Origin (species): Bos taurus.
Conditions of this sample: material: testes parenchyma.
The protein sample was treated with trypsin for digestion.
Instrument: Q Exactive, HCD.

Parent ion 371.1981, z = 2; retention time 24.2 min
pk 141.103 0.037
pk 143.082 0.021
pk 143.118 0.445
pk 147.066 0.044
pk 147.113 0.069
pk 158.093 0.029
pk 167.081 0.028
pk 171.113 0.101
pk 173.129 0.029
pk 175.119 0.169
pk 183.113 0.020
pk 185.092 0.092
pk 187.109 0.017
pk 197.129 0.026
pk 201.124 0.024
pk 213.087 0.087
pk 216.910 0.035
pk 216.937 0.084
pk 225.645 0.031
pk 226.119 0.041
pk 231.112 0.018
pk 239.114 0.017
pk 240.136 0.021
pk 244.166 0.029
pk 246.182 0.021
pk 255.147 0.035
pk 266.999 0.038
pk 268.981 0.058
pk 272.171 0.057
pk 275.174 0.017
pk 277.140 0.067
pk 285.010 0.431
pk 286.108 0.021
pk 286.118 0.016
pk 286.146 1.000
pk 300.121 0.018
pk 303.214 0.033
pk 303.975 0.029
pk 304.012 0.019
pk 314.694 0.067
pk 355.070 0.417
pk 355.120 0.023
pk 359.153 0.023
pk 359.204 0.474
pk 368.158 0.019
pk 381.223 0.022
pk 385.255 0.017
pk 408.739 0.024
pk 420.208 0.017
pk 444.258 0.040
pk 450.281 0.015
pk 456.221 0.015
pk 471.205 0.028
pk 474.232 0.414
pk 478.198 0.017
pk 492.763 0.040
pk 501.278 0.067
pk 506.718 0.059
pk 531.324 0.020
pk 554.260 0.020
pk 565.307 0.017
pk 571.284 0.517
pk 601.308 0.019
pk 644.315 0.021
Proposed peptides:
1. GLPDSPR (95%)
Modifications: none | Molecular formula: C31H52N10O11 | Explained intensity: 62% | Cleavages seen: 5 of 6 | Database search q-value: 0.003 | Precursor neutral mass: 740.382 Da | Order not shown by the fragments: G1-L2
Peaks accounted for:
pk 141.103 0.037 (n/a)
pk 143.082 0.021 (n/a)
pk 143.118 0.445 (a2)
pk 147.066 0.044 (n/a)
pk 147.113 0.069 (n/a)
pk 158.093 0.029 (y1-NH3)
pk 167.081 0.028 (internal SP-H2O)
pk 171.113 0.101 (b2)
pk 173.129 0.029 (n/a)
pk 175.119 0.169 (y1)
pk 183.113 0.020 (n/a)
pk 185.092 0.092 (internal SP)
pk 187.109 0.017 (n/a)
pk 197.129 0.026 (n/a)
pk 201.124 0.024 (n/a)
pk 213.087 0.087 (internal PD)
pk 216.910 0.035 (n/a)
pk 216.937 0.084 (n/a)
pk 225.645 0.031 (n/a)
pk 226.119 0.041 (n/a)
pk 231.112 0.018 (n/a)
pk 239.114 0.017 (n/a)
pk 240.136 0.021 (n/a)
pk 244.166 0.029 (n/a)
pk 246.182 0.021 (n/a)
pk 255.147 0.035 (y2-NH3)
pk 266.999 0.038 (n/a)
pk 268.981 0.058 (n/a)
pk 272.171 0.057 (y2)
pk 275.174 0.017 (n/a)
pk 277.140 0.067 (y5-H2O^2+)
pk 285.010 0.431 (n/a)
pk 286.108 0.021 (n/a)
pk 286.118 0.016 (n/a)
pk 286.146 1.000 (y5^2+)
pk 300.121 0.018 (internal PDS)
pk 303.214 0.033 (n/a)
pk 303.975 0.029 (n/a)
pk 304.012 0.019 (n/a)
pk 314.694 0.067 (n/a)
pk 355.070 0.417 (n/a)
pk 355.120 0.023 (n/a)
pk 359.153 0.023 (n/a)
pk 359.204 0.474 (y3)
pk 368.158 0.019 (n/a)
pk 381.223 0.022 (n/a)
pk 385.255 0.017 (n/a)
pk 408.739 0.024 (n/a)
pk 420.208 0.017 (n/a)
pk 444.258 0.040 (n/a)
pk 450.281 0.015 (n/a)
pk 456.221 0.015 (y4-H2O)
pk 471.205 0.028 (n/a)
pk 474.232 0.414 (y4)
pk 478.198 0.017 (n/a)
pk 492.763 0.040 (n/a)
pk 501.278 0.067 (n/a)
pk 506.718 0.059 (n/a)
pk 531.324 0.020 (n/a)
pk 554.260 0.020 (y5-NH3)
pk 565.307 0.017 (n/a)
pk 571.284 0.517 (y5)
pk 601.308 0.019 (n/a)
pk 644.315 0.021 (n/a)